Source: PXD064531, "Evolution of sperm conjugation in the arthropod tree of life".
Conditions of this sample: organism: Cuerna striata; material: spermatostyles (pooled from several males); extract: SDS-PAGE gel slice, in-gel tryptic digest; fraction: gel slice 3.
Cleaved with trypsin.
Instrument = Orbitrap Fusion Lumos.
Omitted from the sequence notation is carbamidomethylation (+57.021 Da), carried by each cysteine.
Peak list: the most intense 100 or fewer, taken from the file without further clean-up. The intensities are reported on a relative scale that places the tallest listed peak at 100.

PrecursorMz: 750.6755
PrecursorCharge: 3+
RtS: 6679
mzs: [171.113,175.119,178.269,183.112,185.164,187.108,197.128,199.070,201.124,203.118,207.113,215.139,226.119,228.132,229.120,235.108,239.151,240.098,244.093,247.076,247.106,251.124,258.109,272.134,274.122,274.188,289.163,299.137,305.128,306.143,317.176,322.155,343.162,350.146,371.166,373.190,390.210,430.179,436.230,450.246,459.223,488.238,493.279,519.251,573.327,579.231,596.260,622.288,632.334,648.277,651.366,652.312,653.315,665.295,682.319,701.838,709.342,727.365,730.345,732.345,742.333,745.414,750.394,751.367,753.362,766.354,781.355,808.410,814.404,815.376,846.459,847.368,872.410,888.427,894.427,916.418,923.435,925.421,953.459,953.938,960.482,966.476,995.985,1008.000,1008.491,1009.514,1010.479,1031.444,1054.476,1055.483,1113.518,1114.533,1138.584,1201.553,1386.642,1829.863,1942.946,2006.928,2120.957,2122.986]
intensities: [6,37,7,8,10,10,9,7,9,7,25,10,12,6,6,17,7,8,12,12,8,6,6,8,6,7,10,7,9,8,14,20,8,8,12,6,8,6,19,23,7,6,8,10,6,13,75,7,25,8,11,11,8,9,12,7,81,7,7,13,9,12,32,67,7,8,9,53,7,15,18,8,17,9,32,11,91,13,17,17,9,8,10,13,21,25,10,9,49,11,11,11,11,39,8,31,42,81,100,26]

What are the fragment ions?
y1+: 175.12
y2+: 289.16
y3+: 436.23
y4+: 596.26
y5+: 709.34
y6+: 808.41
y7+: 923.44
y8+: 1054.48
y9+: 1201.55
y11+: 1386.64
b2+: 350.15
b5+: 665.30
y2-NH3+: 272.13
y4-NH3+: 579.23
b7-NH3+: 847.37
b9-H2O+: 1031.44
a2+: 322.16
int(VDQ): 343.16
int(VIC): 373.19
int(MDVI): 459.22
y8+ isotope: 1055.48

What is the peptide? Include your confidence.
1. WYTVDQAGQFMDVICFNR, 0.99
Probable second peptide in the scan: QKPWFGIEQEYTLLETNR/3 at m/z 751.38, with y3+ 390.21, y4+ 519.25, y5+ 632.33, y6+ 745.41